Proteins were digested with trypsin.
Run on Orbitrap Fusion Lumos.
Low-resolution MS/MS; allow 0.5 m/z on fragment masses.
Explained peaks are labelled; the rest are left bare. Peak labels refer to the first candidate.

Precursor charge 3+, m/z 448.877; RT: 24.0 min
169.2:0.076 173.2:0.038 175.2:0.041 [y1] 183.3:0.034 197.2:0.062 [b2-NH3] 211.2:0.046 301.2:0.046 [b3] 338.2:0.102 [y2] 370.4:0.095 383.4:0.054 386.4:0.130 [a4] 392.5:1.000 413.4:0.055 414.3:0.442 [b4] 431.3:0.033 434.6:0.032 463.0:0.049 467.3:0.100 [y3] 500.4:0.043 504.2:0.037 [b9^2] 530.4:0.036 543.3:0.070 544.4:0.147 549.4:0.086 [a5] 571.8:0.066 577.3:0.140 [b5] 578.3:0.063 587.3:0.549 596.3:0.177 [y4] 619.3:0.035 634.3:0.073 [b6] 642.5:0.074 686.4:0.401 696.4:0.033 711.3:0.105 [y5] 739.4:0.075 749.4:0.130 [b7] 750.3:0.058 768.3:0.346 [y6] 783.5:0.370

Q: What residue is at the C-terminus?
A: R = arginine.

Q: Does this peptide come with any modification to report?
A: No reportable modification.

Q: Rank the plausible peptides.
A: RGSLYGDEEYR
ID confidence: confident, 99%